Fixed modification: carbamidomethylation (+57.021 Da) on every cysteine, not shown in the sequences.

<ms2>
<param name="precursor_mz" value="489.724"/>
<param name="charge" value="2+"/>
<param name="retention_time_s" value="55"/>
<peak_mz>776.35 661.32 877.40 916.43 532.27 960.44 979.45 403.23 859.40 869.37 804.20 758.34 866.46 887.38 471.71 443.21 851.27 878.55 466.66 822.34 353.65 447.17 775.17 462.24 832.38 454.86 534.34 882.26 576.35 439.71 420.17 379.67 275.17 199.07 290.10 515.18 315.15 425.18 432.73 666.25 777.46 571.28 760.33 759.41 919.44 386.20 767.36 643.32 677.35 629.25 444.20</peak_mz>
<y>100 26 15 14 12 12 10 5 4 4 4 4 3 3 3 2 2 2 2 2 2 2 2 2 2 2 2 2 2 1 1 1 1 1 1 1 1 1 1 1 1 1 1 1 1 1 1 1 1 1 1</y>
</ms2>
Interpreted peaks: 403.23 y3, 532.27 y4, 661.32 y5, 776.35 y6, 877.40 y7, 447.17 b4, 386.20 y3-NH3, 643.32 y5-H2O, 758.34 y6-H2O, 379.67 y6-H2O^2, 859.40 y7-H2O
Match: TTDEEVER (99%)
Elemental formula: C38H63N11O19
Intensity explained: 63%
Bonds covered: 5 of 7
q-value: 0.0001
Neutral mass: 977.433 Da

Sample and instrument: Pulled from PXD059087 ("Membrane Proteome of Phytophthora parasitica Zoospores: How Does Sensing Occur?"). Biological source: Phytophthora nicotianae. Sample conditions: material: zoospore flagella membrane fraction; time: zoospore stage; medium: V8 liquid medium, then 2% water agar for 7 days, zoospores released in water; extract: membrane-enriched (Mem-PER), SDS-PAGE gel band in-gel tryptic digest. The protein sample was treated with trypsin for digestion. What were the spectra measured on? timsTOF Pro.